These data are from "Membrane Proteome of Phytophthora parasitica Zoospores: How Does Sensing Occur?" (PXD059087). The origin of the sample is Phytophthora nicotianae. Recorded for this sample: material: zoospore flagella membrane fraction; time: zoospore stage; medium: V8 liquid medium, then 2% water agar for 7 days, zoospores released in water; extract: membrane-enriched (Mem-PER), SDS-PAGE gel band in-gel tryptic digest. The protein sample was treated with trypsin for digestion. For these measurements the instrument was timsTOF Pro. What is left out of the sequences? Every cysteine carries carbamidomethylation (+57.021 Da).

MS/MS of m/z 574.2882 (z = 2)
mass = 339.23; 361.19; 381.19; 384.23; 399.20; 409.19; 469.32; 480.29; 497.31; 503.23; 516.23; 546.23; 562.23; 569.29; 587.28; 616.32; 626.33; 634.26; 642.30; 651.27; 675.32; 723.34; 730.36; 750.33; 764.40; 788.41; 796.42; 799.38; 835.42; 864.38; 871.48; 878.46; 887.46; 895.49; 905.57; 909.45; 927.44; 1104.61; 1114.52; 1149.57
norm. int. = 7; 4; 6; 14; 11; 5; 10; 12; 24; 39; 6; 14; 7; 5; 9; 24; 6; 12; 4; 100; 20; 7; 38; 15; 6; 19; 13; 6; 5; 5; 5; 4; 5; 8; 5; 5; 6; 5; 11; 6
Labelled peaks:
y6: 651.27
y7: 750.33
y8: 864.38
b5: 497.31
b8: 796.42
b9: 895.49
b5-NH3: 480.29
b9-NH3: 878.46
Assignment: GLLNVPSDVM(+15.99)S, probability 99%
Theoretical neutral mass: 1146.5591 Da
Cleavages seen: 5 of 10
Neutral mass: 1146.562 Da
Specificity: one end was not made by the enzyme
Order taken from the database: G1-L3, P6-D8, M10-S11